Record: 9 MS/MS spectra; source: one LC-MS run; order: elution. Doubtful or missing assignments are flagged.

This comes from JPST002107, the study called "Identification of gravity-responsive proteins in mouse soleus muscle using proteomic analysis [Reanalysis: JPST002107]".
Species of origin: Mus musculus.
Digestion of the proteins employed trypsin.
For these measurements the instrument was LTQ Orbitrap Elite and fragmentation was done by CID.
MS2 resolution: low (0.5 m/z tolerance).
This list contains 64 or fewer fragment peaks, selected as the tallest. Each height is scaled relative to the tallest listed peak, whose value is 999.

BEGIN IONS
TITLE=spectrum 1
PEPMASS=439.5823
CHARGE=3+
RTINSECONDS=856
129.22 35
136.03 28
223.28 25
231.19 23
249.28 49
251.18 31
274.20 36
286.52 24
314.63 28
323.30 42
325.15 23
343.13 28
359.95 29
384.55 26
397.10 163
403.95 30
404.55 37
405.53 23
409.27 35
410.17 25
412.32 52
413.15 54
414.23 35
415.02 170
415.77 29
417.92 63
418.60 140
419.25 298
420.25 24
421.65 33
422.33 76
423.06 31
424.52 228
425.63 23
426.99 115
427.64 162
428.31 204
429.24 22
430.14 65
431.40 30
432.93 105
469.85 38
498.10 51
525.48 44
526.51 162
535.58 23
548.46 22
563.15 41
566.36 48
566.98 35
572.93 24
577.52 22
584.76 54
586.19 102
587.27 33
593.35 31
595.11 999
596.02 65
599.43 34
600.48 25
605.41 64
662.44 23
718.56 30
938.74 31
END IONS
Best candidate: KH[+57.0215]IYIDKNTK
P(correct): 30%
Also possible: K[+57.0215]HIYIDKNTK (20%); [+57.0215]-KHIYIDKNTK (20%)
The doubt is over which residue is modified.
What each peak is, assuming the first:
mz,ion
136.03,imm. Y
323.30,b2
397.10,y9+++
419.25,b3-NH3
420.25,b3-NH3 13C
526.51,b8-H2O++
586.19,b9++ or y9-H2O++
595.11,y9++
599.43,b4
605.41,y5

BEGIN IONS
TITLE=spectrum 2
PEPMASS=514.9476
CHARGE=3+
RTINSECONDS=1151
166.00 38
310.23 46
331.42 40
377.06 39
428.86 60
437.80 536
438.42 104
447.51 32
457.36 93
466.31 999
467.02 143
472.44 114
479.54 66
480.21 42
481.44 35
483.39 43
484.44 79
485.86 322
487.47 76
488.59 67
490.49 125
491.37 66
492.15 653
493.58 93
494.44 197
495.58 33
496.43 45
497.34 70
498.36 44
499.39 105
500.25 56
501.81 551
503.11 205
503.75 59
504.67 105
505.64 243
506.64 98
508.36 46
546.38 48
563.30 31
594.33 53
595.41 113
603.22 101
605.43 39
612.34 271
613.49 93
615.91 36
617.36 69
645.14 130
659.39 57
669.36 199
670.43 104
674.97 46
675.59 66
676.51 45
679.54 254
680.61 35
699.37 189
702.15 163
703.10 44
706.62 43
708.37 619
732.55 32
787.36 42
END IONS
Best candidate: none found

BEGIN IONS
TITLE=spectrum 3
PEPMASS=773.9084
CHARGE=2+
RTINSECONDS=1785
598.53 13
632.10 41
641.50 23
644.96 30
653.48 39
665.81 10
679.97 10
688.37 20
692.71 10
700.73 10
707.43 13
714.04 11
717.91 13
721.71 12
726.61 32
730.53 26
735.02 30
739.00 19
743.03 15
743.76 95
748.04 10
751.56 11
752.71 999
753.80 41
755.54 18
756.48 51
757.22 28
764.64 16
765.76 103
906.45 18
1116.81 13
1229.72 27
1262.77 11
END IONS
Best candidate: LQTC[+57.0215]C[+57.0215]DKPLLK[+43.0058]K
P(correct): 20%
Also possible: [+43.0058]-LQTC[+57.0215]C[+57.0215]DKPLLKK (15%)
The doubt is over which residue is modified.
What each peak is, assuming the first:
mz,ion
641.50,y5
653.48,y10++
752.71,y6-NH3
753.80,y6-NH3 13C
1229.72,b10

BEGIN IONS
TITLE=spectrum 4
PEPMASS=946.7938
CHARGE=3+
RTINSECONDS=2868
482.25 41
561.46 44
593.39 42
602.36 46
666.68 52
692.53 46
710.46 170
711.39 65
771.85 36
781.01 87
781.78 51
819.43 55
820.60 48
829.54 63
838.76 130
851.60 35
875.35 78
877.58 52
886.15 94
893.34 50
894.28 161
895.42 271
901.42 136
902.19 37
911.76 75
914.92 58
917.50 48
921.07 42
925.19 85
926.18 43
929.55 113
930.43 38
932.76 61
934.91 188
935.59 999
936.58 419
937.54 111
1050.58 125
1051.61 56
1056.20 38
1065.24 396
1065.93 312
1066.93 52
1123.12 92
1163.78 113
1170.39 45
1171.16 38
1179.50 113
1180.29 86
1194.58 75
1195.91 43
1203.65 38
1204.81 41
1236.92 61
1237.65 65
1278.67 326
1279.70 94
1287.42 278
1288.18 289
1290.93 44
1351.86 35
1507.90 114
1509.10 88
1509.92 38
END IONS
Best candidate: HKTDLN[+0.9840]HENLKGGDDLDPNYVLSSR
P(correct): 80%
Also possible: HKTDLNHEN[+0.9840]LKGGDDLDPNYVLSSR (15%)
The doubt is over which residue is modified.
From protein: Creatine kinase M-type (Ckm, P07310)
What each peak is, assuming the first:
mz,ion
482.25,b4
561.46,y5
602.36,b10++
666.68,b11++
692.53,b6-H2O
710.46,b6
711.39,b6 13C
781.01,b14++
838.76,b15++ or y7
886.15,b16-H2O++
895.42,b16++ or y24-H2O+++
901.42,y24+++
917.50,y8-H2O
935.59,y8
936.58,y8 13C
1050.58,y9
1051.61,y9 13C
1065.24,y19++
1163.78,y10
1179.50,y21++
1203.65,b10
1278.67,y11
1279.70,y11 13C
1287.42,y23++
1507.90,y14
1509.10,y14 13C

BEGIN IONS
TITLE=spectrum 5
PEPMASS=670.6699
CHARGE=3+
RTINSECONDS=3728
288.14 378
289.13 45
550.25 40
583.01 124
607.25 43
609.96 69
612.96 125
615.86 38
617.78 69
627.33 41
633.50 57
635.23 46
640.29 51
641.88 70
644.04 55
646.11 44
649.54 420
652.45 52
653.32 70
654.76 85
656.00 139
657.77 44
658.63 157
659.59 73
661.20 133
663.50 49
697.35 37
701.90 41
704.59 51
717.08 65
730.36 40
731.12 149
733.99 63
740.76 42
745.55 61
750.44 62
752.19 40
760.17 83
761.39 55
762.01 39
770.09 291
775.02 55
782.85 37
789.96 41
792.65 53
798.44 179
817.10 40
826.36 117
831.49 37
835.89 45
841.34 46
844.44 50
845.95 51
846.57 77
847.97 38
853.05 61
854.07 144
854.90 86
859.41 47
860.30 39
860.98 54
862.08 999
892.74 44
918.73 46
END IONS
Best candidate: [+57.0215]-SSKELEDMNQKLFDLR
P(correct): 30%
Also possible: SSK[+57.0215]ELEDMNQKLFDLR (20%); SSKE[+57.0215]LEDMNQKLFDLR (15%)
The doubt is over which residue is modified.
What each peak is, assuming the first:
mz,ion
288.14,y2
550.25,y4
583.01,y9++
612.96,b15+++
731.12,b12++ or b6
826.36,y13++
862.08,b14++

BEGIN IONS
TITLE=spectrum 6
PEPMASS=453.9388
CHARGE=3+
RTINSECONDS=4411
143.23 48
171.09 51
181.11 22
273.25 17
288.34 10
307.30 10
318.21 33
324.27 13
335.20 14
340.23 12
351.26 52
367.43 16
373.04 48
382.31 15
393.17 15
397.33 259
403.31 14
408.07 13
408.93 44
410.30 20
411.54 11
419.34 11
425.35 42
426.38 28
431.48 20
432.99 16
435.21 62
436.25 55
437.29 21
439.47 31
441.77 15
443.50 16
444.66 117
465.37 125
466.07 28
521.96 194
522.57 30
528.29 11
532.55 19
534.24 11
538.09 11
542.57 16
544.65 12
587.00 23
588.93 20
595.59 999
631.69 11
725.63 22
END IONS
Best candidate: GLFIIDDKGILR
P(correct): 70%
Also possible: GLFIIDAK[+58.0055]GVLR (20%)
More than one peptide fits the precursor and some of the fragments.
What each peak is, assuming the first:
mz,ion
143.23,a2
171.09,b2
318.21,b3
351.26,y6++
397.33,y10+++
408.93,y7++
431.48,b4
465.37,y8++
521.96,y9++
595.59,y10++

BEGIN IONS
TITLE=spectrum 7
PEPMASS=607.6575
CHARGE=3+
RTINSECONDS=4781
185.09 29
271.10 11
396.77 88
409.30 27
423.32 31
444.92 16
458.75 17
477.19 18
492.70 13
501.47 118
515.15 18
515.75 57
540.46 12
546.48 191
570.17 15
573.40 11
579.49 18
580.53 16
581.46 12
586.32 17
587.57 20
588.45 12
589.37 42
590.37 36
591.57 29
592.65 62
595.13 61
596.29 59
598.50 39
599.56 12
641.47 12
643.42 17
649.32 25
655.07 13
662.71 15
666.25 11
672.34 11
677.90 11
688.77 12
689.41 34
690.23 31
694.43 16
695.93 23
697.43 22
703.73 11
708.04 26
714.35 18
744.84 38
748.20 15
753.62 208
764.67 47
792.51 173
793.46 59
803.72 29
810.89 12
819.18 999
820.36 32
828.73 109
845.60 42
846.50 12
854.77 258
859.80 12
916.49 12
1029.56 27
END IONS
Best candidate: K[+57.0215]SADTLWGIQKELQF
P(correct): 25%
Also possible: [+57.0215]-KSADTLWGIQKELQF (25%); KSAD[+57.0215]TLWGIQKELQF (15%)
The doubt is over which residue is modified.
What each peak is, assuming the first:
mz,ion
396.77,y6++
708.04,b12++
764.67,b13++
792.51,y6
793.46,y6 13C
828.73,b14++
1029.56,b9

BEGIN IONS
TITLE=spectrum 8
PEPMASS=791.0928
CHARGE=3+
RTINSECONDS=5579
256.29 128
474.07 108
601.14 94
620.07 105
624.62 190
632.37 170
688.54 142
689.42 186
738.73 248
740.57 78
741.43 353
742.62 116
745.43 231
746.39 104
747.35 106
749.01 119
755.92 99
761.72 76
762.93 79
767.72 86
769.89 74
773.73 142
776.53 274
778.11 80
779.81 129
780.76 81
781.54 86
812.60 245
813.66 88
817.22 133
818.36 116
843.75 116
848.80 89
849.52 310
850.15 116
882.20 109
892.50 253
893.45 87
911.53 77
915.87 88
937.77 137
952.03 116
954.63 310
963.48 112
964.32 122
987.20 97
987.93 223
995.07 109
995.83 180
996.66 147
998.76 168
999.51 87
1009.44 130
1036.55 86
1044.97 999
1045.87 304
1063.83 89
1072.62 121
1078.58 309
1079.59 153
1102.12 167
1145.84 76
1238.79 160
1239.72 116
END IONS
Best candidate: [+57.0215]-ILVDLERLDWDKAWDVTVK
P(correct): 70%
What each peak is:
mz,ion
256.29,a2
474.07,y8++
624.62,y10++
738.73,y12++
740.57,b6
747.35,y6
937.77,y15++
954.63,b15-H2O++
963.48,b15++
995.07,y16++
1009.44,b8
1044.97,y17++
1063.83,b17++

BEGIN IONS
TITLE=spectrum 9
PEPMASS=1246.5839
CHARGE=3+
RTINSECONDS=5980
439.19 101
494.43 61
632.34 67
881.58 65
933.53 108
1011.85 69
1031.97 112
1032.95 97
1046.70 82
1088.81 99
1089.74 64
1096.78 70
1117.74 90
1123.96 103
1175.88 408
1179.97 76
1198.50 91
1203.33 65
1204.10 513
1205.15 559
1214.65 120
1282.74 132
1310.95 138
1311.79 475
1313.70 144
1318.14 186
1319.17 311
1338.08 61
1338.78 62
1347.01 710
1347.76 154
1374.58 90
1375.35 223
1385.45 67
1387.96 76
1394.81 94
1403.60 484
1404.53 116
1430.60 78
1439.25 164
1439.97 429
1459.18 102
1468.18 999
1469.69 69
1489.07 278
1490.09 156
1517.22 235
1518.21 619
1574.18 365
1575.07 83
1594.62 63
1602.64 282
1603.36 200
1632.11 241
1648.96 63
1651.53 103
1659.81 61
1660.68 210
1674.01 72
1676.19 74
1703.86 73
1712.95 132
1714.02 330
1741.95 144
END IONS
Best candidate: AGQYDGLVELATIC[+57.0215]ALC[+57.0215]NDSSLDFNETK[+57.0215]GVYEK
P(correct): 15%
Also possible: AGQYDGLVELATIC[+57.0215]ALC[+57.0215]NDSSLD[+57.0215]FNETKGVYEK (10%); AGQYDGLVELATIC[+57.0215]ALC[+57.0215]ND[+57.0215]SSLDFNETKGVYEK (5%)
The doubt is over which residue is modified.
What each peak is, assuming the first:
mz,ion
439.19,y3
881.58,y7
933.53,b9
1011.85,y26+++
1031.97,y17++
1046.70,b10
1088.81,y18++
1117.74,b11
1123.96,y19++
1204.10,y20++ or y31+++
1310.95,y22++
1313.70,b13-H2O
1347.01,y23++
1403.60,y24++
1517.22,y26++
1574.18,y27++
1602.64,y28++
1659.81,y29++
1674.01,y14